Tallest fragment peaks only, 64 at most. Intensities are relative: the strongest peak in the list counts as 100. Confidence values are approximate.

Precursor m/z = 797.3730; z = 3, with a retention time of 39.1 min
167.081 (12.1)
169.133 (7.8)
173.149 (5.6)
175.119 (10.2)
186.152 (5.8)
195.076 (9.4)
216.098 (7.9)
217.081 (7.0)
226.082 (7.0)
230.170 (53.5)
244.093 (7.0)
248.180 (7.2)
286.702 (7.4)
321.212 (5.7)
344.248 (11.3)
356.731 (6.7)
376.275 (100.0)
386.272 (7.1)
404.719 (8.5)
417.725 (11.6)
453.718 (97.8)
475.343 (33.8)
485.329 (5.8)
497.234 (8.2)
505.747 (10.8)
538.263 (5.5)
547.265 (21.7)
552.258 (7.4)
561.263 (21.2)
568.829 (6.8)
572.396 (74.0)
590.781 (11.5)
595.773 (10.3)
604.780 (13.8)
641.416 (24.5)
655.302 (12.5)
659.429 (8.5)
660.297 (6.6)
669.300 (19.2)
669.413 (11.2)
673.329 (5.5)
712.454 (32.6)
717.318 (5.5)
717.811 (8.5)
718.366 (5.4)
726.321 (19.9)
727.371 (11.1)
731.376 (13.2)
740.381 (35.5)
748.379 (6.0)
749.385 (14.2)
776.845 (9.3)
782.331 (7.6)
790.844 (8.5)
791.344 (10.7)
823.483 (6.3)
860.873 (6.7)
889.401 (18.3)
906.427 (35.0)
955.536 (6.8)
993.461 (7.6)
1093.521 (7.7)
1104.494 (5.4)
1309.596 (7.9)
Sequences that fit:
1. (tmt)-RSC(cam)GTDSQSENEAS(ph)PVK(tmt) 0.99
Error: -0.6 ppm
Share of listed intensity explained: 70%
Bond coverage: 11 of 16
Organism: Homo sapiens
Stretches of unproven order: S2-D6, A13-S14
Fragment annotation:
216.098	SQ internal
217.081	TD internal
226.082	EN-H2O internal
230.170	intact tag
244.093	EN internal
286.702	y3++
321.212	y4-H3PO4++
356.731	y5-H3PO4++
376.275	y1
386.272	b1
453.718	b6++
475.343	y2
497.234	b7++
552.258	b8-H2O++
561.263	b8++
572.396	y3
595.773	b9-H2O++
604.780	b9++
641.416	y4-H3PO4
660.297	b10-H2O++
669.300	b10++
673.329	b4-NH3
712.454	y5-H3PO4
717.318	b11-H2O++
717.811	b11-NH3++
726.321	b11++
782.331	b12-NH3++
790.844	b12++
791.344	b12++ isotope
860.873	b14-H3PO4++
889.401	b6-NH3
906.427	b6
955.536	y7-H3PO4
993.461	b7
1104.494	b8-NH3

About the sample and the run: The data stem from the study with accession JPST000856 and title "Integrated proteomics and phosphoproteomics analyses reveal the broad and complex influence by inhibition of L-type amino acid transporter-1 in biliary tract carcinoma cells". The sample analysed here came from Homo sapiens. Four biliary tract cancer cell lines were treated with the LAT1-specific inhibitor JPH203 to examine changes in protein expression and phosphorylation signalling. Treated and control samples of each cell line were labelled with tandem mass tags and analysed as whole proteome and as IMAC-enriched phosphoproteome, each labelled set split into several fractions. Conditions of this sample: strain: HuCCT1; material: biliary tract cancer cells; extract: IMAC phosphopeptide enrichment. Digestion protease: trypsin. The data come from Q Exactive.